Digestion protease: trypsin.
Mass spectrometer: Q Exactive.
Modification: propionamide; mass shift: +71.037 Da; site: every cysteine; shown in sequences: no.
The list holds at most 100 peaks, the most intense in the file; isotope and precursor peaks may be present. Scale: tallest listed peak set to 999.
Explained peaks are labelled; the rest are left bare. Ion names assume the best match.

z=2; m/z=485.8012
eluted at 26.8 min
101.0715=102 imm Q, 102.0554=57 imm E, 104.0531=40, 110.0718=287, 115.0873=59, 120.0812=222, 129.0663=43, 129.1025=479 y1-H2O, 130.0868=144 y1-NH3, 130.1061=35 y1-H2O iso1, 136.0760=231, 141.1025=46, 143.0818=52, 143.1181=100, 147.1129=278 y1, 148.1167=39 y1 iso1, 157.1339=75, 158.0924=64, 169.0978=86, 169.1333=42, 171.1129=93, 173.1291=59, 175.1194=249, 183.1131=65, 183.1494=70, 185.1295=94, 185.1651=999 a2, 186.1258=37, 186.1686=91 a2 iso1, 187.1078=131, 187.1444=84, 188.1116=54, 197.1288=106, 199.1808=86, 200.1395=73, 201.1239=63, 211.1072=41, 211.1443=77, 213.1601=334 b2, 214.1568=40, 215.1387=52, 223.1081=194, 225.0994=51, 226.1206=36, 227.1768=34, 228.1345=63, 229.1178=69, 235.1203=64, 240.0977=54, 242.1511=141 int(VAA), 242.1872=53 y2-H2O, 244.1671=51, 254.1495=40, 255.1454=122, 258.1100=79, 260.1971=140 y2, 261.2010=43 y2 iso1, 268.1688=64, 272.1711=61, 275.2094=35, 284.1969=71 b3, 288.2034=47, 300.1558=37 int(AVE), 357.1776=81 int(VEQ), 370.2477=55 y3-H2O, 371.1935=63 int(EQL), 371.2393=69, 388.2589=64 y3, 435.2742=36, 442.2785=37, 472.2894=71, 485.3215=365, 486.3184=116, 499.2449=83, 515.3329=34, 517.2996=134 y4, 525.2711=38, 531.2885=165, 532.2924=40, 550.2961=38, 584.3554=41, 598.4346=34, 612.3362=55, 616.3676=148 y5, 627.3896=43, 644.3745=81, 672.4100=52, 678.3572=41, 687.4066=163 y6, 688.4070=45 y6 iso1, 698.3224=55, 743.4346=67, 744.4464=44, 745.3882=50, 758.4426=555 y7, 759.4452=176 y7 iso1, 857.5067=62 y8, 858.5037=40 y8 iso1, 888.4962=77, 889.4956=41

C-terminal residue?
The residue is lysine (K).

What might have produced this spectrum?
LVAAVEQLK
How sure: confident